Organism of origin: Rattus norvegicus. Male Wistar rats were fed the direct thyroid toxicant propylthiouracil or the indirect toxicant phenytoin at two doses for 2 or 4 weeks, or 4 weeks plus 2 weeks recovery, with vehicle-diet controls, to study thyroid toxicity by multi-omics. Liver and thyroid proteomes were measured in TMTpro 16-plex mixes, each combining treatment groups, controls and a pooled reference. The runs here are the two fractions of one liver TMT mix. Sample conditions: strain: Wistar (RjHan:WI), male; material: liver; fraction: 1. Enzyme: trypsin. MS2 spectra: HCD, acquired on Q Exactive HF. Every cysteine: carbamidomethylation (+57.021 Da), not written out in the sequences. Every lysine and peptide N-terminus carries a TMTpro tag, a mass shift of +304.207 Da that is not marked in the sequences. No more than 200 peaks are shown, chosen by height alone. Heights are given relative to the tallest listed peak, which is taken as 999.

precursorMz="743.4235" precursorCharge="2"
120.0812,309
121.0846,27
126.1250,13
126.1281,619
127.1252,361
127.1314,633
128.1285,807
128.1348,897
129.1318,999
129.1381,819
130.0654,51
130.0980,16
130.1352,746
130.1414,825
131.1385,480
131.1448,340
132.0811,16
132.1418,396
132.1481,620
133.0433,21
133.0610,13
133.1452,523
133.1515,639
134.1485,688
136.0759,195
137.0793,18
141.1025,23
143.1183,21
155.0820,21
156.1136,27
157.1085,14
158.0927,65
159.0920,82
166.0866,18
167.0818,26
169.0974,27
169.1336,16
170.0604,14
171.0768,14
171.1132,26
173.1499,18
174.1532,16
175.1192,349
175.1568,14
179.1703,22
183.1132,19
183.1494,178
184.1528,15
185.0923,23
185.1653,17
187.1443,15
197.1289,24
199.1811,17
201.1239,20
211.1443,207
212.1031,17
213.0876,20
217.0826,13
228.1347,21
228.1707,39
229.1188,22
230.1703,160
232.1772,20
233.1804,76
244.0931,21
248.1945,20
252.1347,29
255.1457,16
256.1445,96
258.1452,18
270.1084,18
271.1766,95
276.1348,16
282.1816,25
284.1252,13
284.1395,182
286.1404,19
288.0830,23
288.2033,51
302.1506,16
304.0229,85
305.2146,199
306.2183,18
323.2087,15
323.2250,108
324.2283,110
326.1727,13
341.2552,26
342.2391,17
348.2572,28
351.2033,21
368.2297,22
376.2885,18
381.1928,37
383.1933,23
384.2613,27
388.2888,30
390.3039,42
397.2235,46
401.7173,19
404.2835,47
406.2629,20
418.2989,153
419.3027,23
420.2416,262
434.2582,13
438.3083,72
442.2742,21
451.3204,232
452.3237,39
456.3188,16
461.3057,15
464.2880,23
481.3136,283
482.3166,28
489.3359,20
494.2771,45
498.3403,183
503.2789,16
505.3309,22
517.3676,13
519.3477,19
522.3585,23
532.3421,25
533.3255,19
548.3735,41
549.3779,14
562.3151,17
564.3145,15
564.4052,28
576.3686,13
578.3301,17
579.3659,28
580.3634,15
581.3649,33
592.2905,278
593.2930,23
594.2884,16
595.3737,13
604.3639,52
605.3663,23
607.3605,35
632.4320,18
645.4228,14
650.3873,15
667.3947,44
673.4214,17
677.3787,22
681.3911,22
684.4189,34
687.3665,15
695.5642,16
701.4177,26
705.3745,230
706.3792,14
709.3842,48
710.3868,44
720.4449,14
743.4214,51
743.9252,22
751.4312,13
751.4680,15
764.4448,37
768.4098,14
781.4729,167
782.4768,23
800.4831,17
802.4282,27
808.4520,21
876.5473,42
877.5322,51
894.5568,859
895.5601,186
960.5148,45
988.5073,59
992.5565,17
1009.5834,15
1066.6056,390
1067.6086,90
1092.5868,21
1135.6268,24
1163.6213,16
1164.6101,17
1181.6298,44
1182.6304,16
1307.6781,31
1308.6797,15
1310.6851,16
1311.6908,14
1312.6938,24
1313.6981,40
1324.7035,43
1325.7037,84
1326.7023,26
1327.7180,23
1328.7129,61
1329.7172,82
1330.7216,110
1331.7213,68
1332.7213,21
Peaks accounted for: reporter = 129.13, reporter = 128.13, y7 = 894.56, reporter = 130.14, reporter = 129.14, reporter = 128.13, reporter = 130.14, reporter = 134.15, reporter = 133.15, reporter = 127.13, reporter = 132.15, reporter = 126.13, reporter = 133.15, reporter = 131.14, reporter = 132.14, y9 = 1066.61, reporter = 127.13, y1 = 175.12, reporter = 131.14, y4-NH3 = 481.31, b3 = 592.29, b1 = 420.24, b4 = 705.37, int LP = 211.14, whole tag = 305.21, y7 M+1 = 895.56, y4 = 498.34, int PW = 284.14, int LP-CO = 183.15, y6 = 781.47, int PLL = 324.23, int PW-CO = 256.14, y2-NH3 = 271.18, y9 M+1 = 1067.61, W immonium = 159.09, y1-NH3 = 158.09, b6 = 988.51, y7-NH3 = 877.53, y2 = 288.20, parent(2+) = 743.42, int LPW = 397.22, a6 = 960.51, int LPWP = 494.28, y5-NH3 = 667.39, y6-NH3 = 764.44, int PWP = 381.19, int PWPLL = 607.36, y5 = 684.42, y4-NH3 M+1 = 482.32, y3-NH3 = 384.26, b5 = 802.43, int GDLP = 383.19, b3 M+1 = 593.29, y6 M+1 = 782.48, parent(2+) M+1 = 743.93, a4 = 677.38, int DL = 229.12, int DL-CO = 201.12, int GDL = 286.14, whole tag M+1 = 306.22, y8-NH3 = 992.56, y8 = 1009.58, int LP-CO M+1 = 184.15, b4-H2O = 687.37, y1-H2O = 157.11, b4 M+1 = 706.38, int DLP = 326.17, reporter = 126.13
Leading candidate: N(+0.98)GDLPWPLLR
Certainty: very strong
Other possibilities: none in contention
Molecular formula: C63[13C]7H109N15[15N]2O18 | Explained intensity: 78% | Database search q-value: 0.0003 | Organism: Rattus norvegicus | Precursor neutral mass: 1484.832 Da